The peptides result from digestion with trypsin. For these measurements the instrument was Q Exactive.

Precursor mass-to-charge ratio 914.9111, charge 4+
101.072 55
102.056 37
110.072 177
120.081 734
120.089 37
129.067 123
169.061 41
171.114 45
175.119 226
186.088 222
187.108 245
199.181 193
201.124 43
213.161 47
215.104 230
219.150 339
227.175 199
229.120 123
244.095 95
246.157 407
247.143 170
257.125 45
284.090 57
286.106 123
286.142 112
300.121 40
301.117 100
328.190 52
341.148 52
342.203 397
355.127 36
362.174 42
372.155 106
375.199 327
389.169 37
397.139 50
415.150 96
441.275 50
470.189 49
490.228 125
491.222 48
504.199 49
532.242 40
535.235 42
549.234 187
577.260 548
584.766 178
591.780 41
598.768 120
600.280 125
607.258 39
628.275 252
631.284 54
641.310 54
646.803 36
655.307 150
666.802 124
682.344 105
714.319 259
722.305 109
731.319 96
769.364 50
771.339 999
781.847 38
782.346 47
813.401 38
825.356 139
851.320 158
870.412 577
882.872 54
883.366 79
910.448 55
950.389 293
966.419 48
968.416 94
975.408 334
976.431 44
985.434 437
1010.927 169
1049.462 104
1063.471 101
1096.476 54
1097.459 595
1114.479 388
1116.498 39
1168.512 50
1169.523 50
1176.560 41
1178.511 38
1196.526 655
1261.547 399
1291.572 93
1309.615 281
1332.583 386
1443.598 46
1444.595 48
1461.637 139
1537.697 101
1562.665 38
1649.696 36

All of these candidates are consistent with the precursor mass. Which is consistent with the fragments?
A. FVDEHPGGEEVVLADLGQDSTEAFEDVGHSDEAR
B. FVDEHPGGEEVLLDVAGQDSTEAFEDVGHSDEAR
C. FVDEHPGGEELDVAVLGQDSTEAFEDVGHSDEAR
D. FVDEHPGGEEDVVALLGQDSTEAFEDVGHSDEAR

Choice B (FVDEHPGGEEVLLDVAGQDSTEAFEDVGHSDEAR). Totals of matched b and y ions: 32 for A, 37 for B, 30 for C and 30 for D.

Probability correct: 99%
Fragment matches:
mz,ion
101.072,immonium Q
102.056,immonium E
110.072,immonium H
120.081,immonium F
129.067,internal-AG
171.114,internal-VA
175.119,y1
186.088,internal-GQ
187.108,internal-VD-28
199.181,internal-LL-28
201.124,internal-EV-28
213.161,internal-VL
215.104,internal-VD
219.150,a2
227.175,internal-LL
229.120,internal-EV
244.095,internal-QD
246.157,y2
247.143,b2
257.125,internal-AGQ
286.142,internal-DVA
301.117,internal-GQD
328.190,internal-LDV
341.148,internal-PGGE
342.203,internal-EVL
362.174,b3
372.155,internal-AGQD
375.199,y3
389.169,internal-STEA
441.275,internal-VLLD
470.189,internal-PGGEE
490.228,y4
491.222,b4
549.234,b10^2
577.260,y5
598.768,b11^2
600.280,a5
628.275,b5
631.284,y11^2
655.307,b12^2
666.802,y12^2
714.319,y6
722.305,y13-18^2
731.319,y13^2
769.364,b14^2
771.339,y7
781.847,y14^2
782.346,b7
825.356,y15^2
870.412,y8
882.872,y16^2
883.366,y16^2 M+1
950.389,b9-18
966.419,y18-18^2
968.416,b9
975.408,y18^2
985.434,y9
1010.927,y19^2
1096.476,y10-18
1097.459,b10
1114.479,y10
1178.511,b11-18
1196.526,b11
1261.547,y11
1309.615,b12
1332.583,y12
1443.598,y13-18
1444.595,y13-17
1461.637,y13
1537.697,b14
1562.665,y14
1649.696,y15